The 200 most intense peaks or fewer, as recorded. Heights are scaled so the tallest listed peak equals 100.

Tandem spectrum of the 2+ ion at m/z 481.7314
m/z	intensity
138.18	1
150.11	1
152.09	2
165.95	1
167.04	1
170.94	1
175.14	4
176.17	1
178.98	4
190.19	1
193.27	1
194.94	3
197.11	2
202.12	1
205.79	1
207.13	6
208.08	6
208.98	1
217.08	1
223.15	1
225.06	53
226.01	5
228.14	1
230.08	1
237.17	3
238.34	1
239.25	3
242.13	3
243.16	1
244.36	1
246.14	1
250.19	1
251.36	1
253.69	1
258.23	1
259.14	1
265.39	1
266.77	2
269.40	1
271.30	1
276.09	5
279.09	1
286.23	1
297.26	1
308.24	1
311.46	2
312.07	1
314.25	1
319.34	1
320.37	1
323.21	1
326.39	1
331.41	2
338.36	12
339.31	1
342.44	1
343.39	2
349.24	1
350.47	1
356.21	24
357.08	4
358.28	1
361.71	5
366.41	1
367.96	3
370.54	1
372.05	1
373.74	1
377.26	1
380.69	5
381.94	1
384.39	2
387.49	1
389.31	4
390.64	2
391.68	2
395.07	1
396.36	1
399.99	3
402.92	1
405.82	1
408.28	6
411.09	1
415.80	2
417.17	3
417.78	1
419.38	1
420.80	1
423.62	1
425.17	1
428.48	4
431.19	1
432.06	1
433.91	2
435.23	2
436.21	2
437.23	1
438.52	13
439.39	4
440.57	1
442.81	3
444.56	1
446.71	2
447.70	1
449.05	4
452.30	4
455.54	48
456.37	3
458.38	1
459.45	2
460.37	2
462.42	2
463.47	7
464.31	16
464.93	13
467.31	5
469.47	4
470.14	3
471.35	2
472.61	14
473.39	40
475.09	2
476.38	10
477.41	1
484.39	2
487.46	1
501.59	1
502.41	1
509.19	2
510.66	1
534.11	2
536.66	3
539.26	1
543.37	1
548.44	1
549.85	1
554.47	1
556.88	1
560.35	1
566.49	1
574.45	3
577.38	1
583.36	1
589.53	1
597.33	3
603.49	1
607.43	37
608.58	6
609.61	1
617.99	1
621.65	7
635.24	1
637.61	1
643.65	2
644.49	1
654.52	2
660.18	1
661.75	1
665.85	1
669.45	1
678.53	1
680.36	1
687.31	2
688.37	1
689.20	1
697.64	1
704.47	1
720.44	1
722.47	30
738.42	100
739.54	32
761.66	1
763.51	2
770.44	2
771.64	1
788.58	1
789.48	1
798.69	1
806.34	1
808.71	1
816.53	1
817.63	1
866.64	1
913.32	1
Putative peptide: SHMMSLTR
Chance of being right: 0.99
Modifications: none
Formula: C38H67N13O12S2
Calculated monoisotopic mass: 961.4474 Da
Intensity explained: 47%
Assignments: 175.14 -> y(1), 207.13 -> b(2)-H2O, 225.06 -> b(2), 276.09 -> y(2), 338.36 -> b(3)-H2O, 356.21 -> b(3), 357.08 -> b(3) isotope, 389.31 -> y(3), 438.52 -> y(7)^2+, 472.61 -> p-H2O^2+, 476.38 -> y(4), 477.41 -> y(4) isotope, 607.43 -> y(5), 608.58 -> y(5) isotope, 738.42 -> y(6), 739.54 -> y(6) isotope

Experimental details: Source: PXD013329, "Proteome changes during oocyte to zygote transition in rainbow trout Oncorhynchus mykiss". Species sampled: Oncorhynchus mykiss. Sample details: material: egg; extract: 1% SDS lysate, in-gel trypsin digest. Protease: trypsin. MS/MS on LTQ Orbitrap Elite, fragmentation by CID. The fragment scans are low resolution (about ±0.5 m/z).